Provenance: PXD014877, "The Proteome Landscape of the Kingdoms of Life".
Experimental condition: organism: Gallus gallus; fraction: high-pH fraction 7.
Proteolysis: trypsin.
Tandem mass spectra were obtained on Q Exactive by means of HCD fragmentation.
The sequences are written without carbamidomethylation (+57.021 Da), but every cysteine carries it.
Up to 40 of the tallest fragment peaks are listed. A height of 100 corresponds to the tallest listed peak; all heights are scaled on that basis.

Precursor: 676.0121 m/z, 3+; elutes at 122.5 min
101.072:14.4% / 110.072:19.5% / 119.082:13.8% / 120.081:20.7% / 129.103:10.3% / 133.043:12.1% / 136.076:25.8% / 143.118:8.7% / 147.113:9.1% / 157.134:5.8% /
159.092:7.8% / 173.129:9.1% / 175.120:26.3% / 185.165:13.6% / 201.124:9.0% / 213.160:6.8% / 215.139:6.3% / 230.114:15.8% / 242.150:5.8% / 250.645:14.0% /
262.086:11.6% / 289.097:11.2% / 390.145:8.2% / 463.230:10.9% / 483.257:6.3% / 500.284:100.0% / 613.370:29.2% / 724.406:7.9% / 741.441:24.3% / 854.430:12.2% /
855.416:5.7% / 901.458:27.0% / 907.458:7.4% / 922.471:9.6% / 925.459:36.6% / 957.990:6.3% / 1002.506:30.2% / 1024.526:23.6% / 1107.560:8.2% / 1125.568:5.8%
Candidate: TQLCHTLAVTCQLPIDR (prob. 0.50); else TQICHTLAVTCQLPIDR (prob. 0.50)
The sequence fits with Ile and with Leu.
Precursor neutral mass: 2025.014 Da
Peak identities for the leading candidate: 175.120 [y1], 500.284 [y4], 250.645 [y4++], 613.370 [y5], 901.458 [y7], 1002.506 [y8], 230.114 [b2], 925.459 [b8], 463.230 [b8++], 1024.526 [b9], 1125.568 [b10], 483.257 [y4-NH3], 724.406 [y6-NH3], 1107.560 [b10-H2O], 173.129 [int(VT-CO)], 201.124 [int(VT)], 215.139 [int(TL)], 242.150 [int(QL)], 262.086 [int(TC)], 289.097 [int(CQ)], 390.145 [int(TCQ)], 101.072 [Q immonium], 110.072 [H immonium], 133.043 [C(cam) immonium]